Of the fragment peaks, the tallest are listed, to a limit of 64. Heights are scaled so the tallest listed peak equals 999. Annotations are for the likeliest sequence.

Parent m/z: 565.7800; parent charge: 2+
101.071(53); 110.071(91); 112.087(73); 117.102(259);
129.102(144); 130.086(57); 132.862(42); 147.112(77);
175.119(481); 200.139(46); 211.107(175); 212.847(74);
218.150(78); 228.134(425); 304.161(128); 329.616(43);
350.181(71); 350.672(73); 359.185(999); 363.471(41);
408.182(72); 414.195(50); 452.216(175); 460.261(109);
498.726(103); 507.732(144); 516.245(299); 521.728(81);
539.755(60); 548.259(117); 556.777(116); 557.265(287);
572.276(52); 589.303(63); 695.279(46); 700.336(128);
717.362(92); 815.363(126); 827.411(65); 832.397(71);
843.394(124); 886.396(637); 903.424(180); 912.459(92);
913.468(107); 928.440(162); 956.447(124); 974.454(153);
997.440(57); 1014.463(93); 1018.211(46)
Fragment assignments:
- y1, 175.12
- y2, 304.16
- y3, 460.26
- y4, 589.30
- y5, 717.36
- y5^2, 359.19
- y6, 832.40
- y7, 903.42
- y7^2, 452.22
- y8^2, 516.25
- b2, 228.13
- b4, 414.20
- b8, 956.45
- y4-NH3, 572.28
- y5-NH3, 700.34
- y5-H2O^2, 350.18
- y5-NH3^2, 350.67
- y6-NH3, 815.36
- y6-NH3^2, 408.18
- y7-NH3, 886.40
- y8-NH3, 1014.46
- y8-NH3^2, 507.73
- b2-NH3, 211.11
- a2, 200.14
- a8, 928.44
- precursor-H2O^2, 556.78
- precursor-NH3^2, 557.27
- imm Q, 101.07
- imm R-NH3, 112.09
Potential peptides:
1. VQADQERER (prob. 99%)
Mods: none | Theoretical neutral mass: 1129.5476 Da | Share of listed intensity explained: 74% | Cleavages seen: 8 of 8 | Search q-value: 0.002 | From protein: Leucine-rich repeat-containing protein 59 (Lrrc59, Q922Q8) | Specificity: one end was not made by the enzyme

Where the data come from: In terms of species, the sample is from Mus musculus. Sample details: genotype: wild type; material: lung; extract: integral membrane fraction (carbonate-extracted); time: adult. For digestion, trypsin was used.